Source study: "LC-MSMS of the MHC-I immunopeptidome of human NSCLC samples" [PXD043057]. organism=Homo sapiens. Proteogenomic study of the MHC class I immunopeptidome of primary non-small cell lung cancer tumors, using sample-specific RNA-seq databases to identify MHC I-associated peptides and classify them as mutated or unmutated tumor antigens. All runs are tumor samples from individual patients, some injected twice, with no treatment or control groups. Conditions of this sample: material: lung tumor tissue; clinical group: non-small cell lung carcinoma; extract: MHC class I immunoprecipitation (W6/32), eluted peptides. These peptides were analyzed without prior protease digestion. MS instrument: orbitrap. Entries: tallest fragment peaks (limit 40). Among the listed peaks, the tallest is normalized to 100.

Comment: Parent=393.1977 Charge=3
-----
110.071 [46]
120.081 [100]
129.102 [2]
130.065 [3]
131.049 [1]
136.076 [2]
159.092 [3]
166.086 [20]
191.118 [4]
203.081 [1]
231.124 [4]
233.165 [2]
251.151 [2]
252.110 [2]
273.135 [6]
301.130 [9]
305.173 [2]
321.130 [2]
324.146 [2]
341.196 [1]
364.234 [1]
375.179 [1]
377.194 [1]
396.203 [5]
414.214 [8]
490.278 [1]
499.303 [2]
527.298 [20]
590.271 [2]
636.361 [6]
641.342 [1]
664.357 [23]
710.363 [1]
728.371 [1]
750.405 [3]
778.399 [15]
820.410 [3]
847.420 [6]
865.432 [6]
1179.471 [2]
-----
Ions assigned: 110.071 -> Imm-H, 120.081 -> Imm-F, 136.076 -> Imm-Y, 166.086 -> y1, 251.151 -> internal LH, 252.110 -> internal HN, 273.135 -> a2, 301.130 -> b2, 364.234 -> internal ILH, 396.203 -> b3-H2O, 414.214 -> b3, 499.303 -> a4, 527.298 -> b4, 636.361 -> a5, 664.357 -> b5, 750.405 -> a6, 778.399 -> b6, 847.420 -> b7-H2O, 865.432 -> b7
Putative peptide: HYILHNSFF
How sure: almost certain, 99%
Lower-ranked matches: none found
PTMs: none
Calculated monoisotopic mass: 1176.5716 Da
Error: -0.3 ppm
Bond coverage: 7 of 8
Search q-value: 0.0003
Protein: Protein mono-ADP-ribosyltransferase TIPARP (TIPARP, Q7Z3E1)
Position in protein: 387-395
Precursor neutral mass: 1176.571 Da
Order taken from the database: H1-Y2